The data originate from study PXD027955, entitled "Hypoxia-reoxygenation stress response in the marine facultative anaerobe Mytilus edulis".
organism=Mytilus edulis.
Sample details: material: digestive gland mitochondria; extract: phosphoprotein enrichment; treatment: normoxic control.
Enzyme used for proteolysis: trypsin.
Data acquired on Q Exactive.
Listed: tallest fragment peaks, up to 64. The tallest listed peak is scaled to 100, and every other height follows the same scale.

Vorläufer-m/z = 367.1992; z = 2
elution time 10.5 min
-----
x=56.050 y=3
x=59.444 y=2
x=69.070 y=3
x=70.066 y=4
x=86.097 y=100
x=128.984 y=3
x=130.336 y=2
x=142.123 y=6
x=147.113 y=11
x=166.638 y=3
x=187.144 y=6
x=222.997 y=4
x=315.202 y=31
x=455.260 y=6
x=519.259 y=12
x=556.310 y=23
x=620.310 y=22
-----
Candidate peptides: {"ITGM(ox)PAK": "95%"}
PTMs: oxidation on M4
Chemical formula: C31H56N8O10S
Calculated mass: 732.3840 Da
Explained intensity: 90%
Bonds covered: 4 of 6
Measured neutral mass: 732.384 Da
Residues whose order the peaks leave open: G3-M4, P5-A6
Peak labels: [(147.113, "y1"), (315.202, "y3"), (519.259, "y5"), (620.310, "y6"), (455.260, "y5-CH4SO"), (556.310, "y6-CH4SO"), (187.144, "a2"), (70.066, "Imm-P"), (86.097, "Imm-L/I")]